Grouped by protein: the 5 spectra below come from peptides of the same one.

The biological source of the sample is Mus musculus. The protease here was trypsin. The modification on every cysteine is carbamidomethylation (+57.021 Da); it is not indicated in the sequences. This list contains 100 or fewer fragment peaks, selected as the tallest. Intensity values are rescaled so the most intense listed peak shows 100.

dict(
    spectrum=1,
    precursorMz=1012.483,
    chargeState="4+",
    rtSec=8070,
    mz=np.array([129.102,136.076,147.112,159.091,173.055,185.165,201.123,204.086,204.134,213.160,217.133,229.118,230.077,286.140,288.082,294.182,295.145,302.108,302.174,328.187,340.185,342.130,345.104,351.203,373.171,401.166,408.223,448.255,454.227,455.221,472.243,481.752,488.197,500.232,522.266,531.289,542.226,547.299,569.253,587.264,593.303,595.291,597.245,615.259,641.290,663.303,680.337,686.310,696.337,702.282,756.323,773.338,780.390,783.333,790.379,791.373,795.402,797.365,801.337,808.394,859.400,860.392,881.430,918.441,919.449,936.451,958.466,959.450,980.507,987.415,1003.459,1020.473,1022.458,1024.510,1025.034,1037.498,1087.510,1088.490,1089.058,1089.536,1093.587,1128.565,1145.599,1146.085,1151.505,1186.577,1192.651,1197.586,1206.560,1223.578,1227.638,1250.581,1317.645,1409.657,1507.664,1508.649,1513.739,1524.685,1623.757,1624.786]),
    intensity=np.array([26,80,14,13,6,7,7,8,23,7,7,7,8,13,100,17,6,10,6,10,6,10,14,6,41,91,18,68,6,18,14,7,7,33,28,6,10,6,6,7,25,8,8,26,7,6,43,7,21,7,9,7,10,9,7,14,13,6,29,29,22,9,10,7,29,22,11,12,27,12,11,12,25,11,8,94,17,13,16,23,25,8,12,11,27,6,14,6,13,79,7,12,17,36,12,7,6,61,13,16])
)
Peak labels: 147.112 [y1+ +K], 204.134 [y2+ +G], 351.203 [y3+ +F], 448.255 [y4+ +P], 595.291 [y5+ +M(+15.99)], 696.337 [y6+ +T], 859.400 [y7+ +Y], 1022.458 [y8+ +Y], 1151.505 [y9+ +E], 1250.581 [y10+ +V], 455.221 [b3+ +KYY], 780.390 [b6+ +PDI], 881.430 [b7+ +T], 980.507 [b8+ +V], 1093.587 [b9+ +I], 547.299 [b9++], 1192.651 [b10+ +V], 919.449 [b16++], 1089.058 [b19++ +PLE], 1145.599 [b20++ +I], 1317.645 [b23++ +NDD], 129.102 [y1-H2O+], 531.289 [y5-CH4SO+], 795.402 [y7-CH4SO+], 958.466 [y8-CH4SO+], 1087.510 [y9-CH4SO+], 1186.577 [y10-CH4SO+], 756.323 [y12-NH3++], 481.752 [b8-H2O++], 286.140 [internal VAD], 340.185 [internal EPL], 345.104 [internal NDD], 136.076 [immonium Y]
Top candidate: KYYPDITVIVADDSKEPLEINDDYVEYYTM(+15.99)PFGK
Chance of being right: 99%
Another precursor seems to contribute: DGDLVDWWTQQSANNFK (2+), giving 173.055 [b2+], 288.082 [b3+], 294.182 [y2+], 401.166 [b4+], 408.223 [y3+], 500.232 [b5+], 522.266 [y4+], 593.303 [y5+], 615.259 [b6+], 680.337 [y6+], 801.337 [b7+], 808.394 [y7+], 936.451 [y8+], 987.415 [b8+], 1037.498 [y9+], 1223.578 [y10+], 1409.657 [y11+], 1524.685 [y12+], 1623.757 [y13+]

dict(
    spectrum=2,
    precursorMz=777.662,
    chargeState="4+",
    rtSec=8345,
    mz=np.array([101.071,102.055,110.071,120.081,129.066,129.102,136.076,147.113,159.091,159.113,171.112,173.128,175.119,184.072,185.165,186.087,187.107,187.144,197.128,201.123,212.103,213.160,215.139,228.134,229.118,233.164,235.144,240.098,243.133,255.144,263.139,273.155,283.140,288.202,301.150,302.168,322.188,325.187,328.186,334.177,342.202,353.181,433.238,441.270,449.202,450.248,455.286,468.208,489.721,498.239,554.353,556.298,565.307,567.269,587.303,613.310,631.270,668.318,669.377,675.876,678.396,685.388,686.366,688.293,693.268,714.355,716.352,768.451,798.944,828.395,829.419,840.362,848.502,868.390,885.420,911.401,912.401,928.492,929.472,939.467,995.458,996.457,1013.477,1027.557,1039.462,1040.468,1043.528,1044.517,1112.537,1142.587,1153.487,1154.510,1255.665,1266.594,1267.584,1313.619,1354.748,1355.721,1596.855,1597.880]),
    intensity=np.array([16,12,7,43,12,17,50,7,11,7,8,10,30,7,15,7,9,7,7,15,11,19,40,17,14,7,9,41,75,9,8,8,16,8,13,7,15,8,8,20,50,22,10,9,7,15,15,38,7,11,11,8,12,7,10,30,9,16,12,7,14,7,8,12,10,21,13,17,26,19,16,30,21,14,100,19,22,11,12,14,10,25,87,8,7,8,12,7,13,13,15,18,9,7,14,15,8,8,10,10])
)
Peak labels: 175.119 [y1+ +R], 322.188 [y2+ +F], 450.248 [y3+ +Q], 613.310 [y4+ +Y], 714.355 [y5+ +T], 828.395 [y6+ +N], 885.420 [y7+ +G], 1013.477 [y8+ +Q], 1112.537 [y9+ +V], 1313.619 [y12+ +GGS], 243.133 [b2+ +IE], 342.202 [b3+ +V], 455.286 [b4+ +L], 554.353 [b5+ +V], 669.377 [b6+ +D], 768.451 [b7+ +V], 1596.855 [b14+], 798.944 [b14++], 868.390 [y7-NH3+], 995.458 [y8-H2O+], 996.457 [y8-NH3+], 498.239 [y8-H2O++], 675.876 [b12-H2O++], 215.139 [a2+], 159.113 [internal SV-CO], 185.165 [internal VL-CO], 186.087 [internal QG], 187.107 [internal SV], 201.123 [internal EV-CO], 213.160 [internal VL], 228.134 [internal VQ], 229.118 [internal EV], 301.150 [internal VGGS], 328.186 [internal LVD], 441.270 [internal EVLV], 101.071 [immonium Q], 102.055 [immonium E], 120.081 [immonium F], 136.076 [immonium Y]
Top candidate: IEVLVDVLEKTELDVVGGSVQGNTYQFR
Chance of being right: 99%

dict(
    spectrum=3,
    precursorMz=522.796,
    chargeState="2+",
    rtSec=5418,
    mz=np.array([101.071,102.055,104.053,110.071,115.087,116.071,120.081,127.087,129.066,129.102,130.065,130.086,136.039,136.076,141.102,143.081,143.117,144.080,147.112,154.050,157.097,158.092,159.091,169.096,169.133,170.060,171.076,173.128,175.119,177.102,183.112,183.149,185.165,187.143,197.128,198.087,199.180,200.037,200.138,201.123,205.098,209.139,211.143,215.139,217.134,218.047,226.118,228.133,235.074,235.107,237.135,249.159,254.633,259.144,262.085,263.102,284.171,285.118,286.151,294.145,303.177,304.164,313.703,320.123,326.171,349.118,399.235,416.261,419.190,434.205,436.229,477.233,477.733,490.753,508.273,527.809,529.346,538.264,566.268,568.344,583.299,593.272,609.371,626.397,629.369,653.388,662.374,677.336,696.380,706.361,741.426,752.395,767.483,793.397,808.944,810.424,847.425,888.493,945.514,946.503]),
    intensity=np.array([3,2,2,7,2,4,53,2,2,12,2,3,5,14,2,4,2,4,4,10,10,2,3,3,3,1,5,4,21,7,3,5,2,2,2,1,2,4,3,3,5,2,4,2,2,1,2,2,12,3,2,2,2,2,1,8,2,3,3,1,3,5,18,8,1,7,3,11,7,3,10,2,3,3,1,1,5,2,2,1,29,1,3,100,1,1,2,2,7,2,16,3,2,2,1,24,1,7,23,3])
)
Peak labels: 175.119 [y1+ +R], 303.177 [y2+ +Q], 416.261 [y3+ +L], 529.346 [y4+ +I], 626.397 [y5+ +P], 313.703 [y5++], 741.426 [y6+ +D], 888.493 [y7+ +F], 945.514 [y8+ +G], 157.097 [b2+ +VG], 304.164 [b3+ +F], 419.190 [b4+ +D], 158.092 [y1-NH3+], 399.235 [y3-NH3+], 609.371 [y5-NH3+], 129.102 [a2+], 177.102 [internal GF-CO], 183.149 [internal PI-CO], 205.098 [internal GF], 211.143 [internal PI], 235.107 [internal FD-CO], 263.102 [internal FD], 320.123 [internal GFD], 326.171 [internal DPI], 101.071 [immonium Q], 120.081 [immonium F]
Top candidate: VGFDPILQR
Chance of being right: 99%

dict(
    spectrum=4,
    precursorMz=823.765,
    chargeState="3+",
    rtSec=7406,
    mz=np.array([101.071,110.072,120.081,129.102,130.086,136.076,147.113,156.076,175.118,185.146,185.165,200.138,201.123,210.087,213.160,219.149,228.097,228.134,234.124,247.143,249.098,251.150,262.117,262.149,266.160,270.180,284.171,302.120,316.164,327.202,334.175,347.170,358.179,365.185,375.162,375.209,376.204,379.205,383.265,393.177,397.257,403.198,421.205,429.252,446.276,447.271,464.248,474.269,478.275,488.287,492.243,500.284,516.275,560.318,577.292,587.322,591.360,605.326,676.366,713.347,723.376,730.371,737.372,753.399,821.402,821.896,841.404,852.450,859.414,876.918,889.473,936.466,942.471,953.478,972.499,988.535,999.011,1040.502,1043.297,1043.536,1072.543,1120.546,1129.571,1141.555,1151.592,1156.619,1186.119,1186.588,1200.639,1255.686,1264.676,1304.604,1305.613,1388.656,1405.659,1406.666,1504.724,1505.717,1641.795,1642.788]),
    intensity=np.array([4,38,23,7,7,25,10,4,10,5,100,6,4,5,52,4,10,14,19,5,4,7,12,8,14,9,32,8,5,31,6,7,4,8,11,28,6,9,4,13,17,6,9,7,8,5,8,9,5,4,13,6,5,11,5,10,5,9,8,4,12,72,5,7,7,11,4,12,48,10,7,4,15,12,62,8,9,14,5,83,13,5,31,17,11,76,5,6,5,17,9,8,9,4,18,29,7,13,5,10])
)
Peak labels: 147.113 [y1+ +K], 284.171 [y2+ +H], 397.257 [y3+ +L], 560.318 [y4+ +Y], 723.376 [y5+ +Y], 953.478 [y7+ +TE], 1040.502 [y8+ +S], 1141.555 [y9+ +T], 1304.604 [y10+ +Y], 1405.659 [y11+ +T], 1504.724 [y12+ +V], 1641.795 [y13+ +H], 821.402 [y13++], 213.160 [b2+ +VL], 327.202 [b3+ +N], 474.269 [b4+ +F], 129.102 [y1-H2O+], 130.086 [y1-NH3+], 266.160 [y2-H2O+], 1388.656 [y11-NH3+], 876.918 [y14-NH3++], 1120.546 [y18-NH3++], 185.165 [a2+], 446.276 [a4+], 379.205 [internal LQH], 478.275 [internal LQHV], 488.287 [internal LNFI], 101.071 [immonium Q], 110.072 [immonium H], 120.081 [immonium F], 136.076 [immonium Y], 821.896 [y13++ isotope], 1305.613 [y10+ isotope], 1406.666 [y11+ isotope]
Top candidate: VLNFILQHVTYTSTEYYLHK
Chance of being right: 99%

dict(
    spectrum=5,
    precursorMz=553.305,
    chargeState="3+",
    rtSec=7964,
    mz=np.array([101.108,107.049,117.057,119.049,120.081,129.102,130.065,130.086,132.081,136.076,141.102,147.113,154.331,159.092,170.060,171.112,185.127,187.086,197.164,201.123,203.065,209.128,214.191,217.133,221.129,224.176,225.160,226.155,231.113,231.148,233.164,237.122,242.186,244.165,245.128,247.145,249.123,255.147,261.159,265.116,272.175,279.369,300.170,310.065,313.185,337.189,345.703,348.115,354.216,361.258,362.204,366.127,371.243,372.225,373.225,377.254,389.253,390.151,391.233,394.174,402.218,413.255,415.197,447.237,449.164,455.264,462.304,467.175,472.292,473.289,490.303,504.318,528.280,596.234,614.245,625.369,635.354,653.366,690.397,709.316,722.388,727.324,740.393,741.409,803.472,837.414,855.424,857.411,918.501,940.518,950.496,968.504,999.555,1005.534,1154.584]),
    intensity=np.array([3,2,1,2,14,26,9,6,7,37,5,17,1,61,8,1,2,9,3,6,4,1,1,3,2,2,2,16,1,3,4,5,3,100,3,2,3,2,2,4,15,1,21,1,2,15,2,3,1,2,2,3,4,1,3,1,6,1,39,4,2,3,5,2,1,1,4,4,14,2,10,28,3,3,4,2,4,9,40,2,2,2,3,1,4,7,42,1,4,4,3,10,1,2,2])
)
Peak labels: 147.113 [y1+ +K], 244.165 [y2+ +P], 391.233 [y3+ +F], 504.318 [y4+ +L], 690.397 [y5+ +W], 345.703 [y5++], 803.472 [y6+ +I], 918.501 [y7+ +D], 1005.534 [y8+ +S], 242.186 [b2+ +KL], 389.253 [b3+ +F], 490.303 [b4+ +T], 653.366 [b5+ +Y], 740.393 [b6+ +S], 855.424 [b7+ +D], 968.504 [b8+ +I], 1154.584 [b9+ +W], 129.102 [y1-H2O+], 130.086 [y1-NH3+], 226.155 [y2-H2O+], 373.225 [y3-H2O+], 337.189 [y5-NH3++], 224.176 [b2-H2O+], 225.160 [b2-NH3+], 371.243 [b3-H2O+], 372.225 [b3-NH3+], 472.292 [b4-H2O+], 635.354 [b5-H2O+], 722.388 [b6-H2O+], 837.414 [b7-H2O+], 950.496 [b8-H2O+], 101.108 [a1+], 214.191 [a2+], 361.258 [a3+], 462.304 [a4+], 625.369 [a5+], 940.518 [a8+], 203.065 [internal SD], 217.133 [internal FP-CO], 221.129 [internal FT-CO], 231.113 [internal FT-H2O], 233.164 [internal LF-CO], 237.122 [internal TY-CO], 245.128 [internal FP], 249.123 [internal FT], 261.159 [internal LF], 265.116 [internal TY], 272.175 [internal IW-CO], 300.170 [internal IW], 362.204 [internal LFT], 366.127 [internal YSD], 413.255 [internal IWL], 415.197 [internal DIW], 447.237 [internal WLF], 467.175 [internal TYSD], 528.280 [internal DIWL], 120.081 [immonium F], 136.076 [immonium Y], 159.092 [immonium W]
Top candidate: KLFTYSDIWLFPK
Chance of being right: 99%

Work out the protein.
Beta-1,4 N-acetylgalactosaminyltransferase 2 (B4galnt2, Q09199).

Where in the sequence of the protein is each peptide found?
KLFTYSDIWLFPK (68-80), VLNFILQHVTYTSTEYYLHK (208-227), KYYPDITVIVADDSKEPLEINDDYVEYYTMPFGK (289-322), IEVLVDVLEKTELDVVGGSVQGNTYQFR (355-382), VGFDPILQR (430-438).

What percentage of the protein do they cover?
Of the 510 residues in the protein, the peptides cover 104, or 20%.